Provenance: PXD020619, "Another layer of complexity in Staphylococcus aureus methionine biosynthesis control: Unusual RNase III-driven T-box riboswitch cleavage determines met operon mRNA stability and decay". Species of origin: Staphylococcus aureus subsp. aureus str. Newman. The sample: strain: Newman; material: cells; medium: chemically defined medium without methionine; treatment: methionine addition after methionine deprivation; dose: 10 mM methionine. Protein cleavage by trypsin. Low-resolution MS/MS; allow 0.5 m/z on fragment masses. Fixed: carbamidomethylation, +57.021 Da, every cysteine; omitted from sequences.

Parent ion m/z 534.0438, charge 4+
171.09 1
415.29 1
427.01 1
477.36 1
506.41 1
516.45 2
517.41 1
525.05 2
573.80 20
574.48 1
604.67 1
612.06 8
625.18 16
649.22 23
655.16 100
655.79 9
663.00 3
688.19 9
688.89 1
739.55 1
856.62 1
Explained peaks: b4 (415.29) | y13^3+ (525.05) | y14^3+ (573.80) | y15^3+ (612.06) | y16-H2O^3+ (649.22) | y16^3+ (655.16) | y17^3+ (688.19)
Candidates:
- AVEDFK[Label:13C(6)15N(2)]DLEIILFGDEK[Label:13C(6)15N(2)]K[Label:13C(6)15N(2)] [90%]
Mods: a heavy SILAC label on K6, a heavy SILAC label on K17 and a heavy SILAC label on K18; Molecular formula: C79[13C]18H153N15[15N]6O31; Calculated mass: 2132.1467 Da; Error: -0.3 ppm; Bonds covered: 5 of 17; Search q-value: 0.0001; Protein match: Phosphate acyltransferase (plsX, A6QGC9); Position in protein: 25-42; Species: Staphylococcus aureus; Order taken from the database: K6-K18